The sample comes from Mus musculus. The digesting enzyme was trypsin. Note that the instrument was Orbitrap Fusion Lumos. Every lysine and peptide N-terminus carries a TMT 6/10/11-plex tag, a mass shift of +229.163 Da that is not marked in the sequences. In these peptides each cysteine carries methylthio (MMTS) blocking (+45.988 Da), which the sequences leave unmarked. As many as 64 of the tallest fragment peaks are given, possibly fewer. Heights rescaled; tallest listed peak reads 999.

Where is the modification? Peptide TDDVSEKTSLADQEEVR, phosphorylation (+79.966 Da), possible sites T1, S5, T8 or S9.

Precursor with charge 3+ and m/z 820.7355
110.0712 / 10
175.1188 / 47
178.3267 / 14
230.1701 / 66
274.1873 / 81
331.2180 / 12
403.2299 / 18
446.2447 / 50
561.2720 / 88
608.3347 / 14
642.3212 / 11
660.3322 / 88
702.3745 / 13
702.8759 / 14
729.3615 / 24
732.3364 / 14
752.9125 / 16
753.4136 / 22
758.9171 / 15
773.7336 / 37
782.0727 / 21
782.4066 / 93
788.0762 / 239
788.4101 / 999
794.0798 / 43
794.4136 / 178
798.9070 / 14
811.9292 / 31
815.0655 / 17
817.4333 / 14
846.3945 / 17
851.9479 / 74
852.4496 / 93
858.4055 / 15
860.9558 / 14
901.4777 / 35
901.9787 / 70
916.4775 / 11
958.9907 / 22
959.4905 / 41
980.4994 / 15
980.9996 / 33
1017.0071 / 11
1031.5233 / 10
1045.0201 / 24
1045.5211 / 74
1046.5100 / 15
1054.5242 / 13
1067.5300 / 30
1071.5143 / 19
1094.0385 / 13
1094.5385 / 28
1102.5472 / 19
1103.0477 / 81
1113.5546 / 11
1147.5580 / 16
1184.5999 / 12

Agreement with y11++ at 752.9125, y12++ at 817.4333 and y10 at 1147.5580 is found for S5 but not for T8. With the modification on S5 there is a fit to b1 at 331.2180, b2 at 446.2447 and b3 at 561.2720; with it on T1 there is not. On the basis of y11++ at 752.9125, y9 at 1046.5100 and y10 at 1147.5580, the site that fits is S5, not S9. The modified site is S5, giving TDDVS[Phospho]EKTSLADQEEVR.

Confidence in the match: near certain, 99%
What each peak is:
175.1188: y1
274.1873: y2
403.2299: y3
846.3945: y7
1046.5100: y9
1147.5580: y10
752.9125: y11++
817.4333: y12++
331.2180: b1
446.2447: b2
561.2720: b3
901.4777: y14-H3PO4++
958.9907: y15-H3PO4++
729.3615: b5-H3PO4
858.4055: b6-H3PO4
608.3347: b7-H3PO4++
702.3745: b9-H3PO4++
758.9171: b10-H3PO4++
798.9070: b10-H2O++
851.9479: b12-H3PO4++
980.4994: b14-H3PO4++
1045.0201: b15-H3PO4++
788.0762: precursor-H3PO4+++
815.0655: precursor-NH3+++
230.1701: intact tag
702.8759: b9-H3PO4++ isotope
753.4136: y11++ isotope
852.4496: b12-H3PO4++ isotope
901.9787: y14-H3PO4++ isotope
959.4905: y15-H3PO4++ isotope
980.9996: b14-H3PO4++ isotope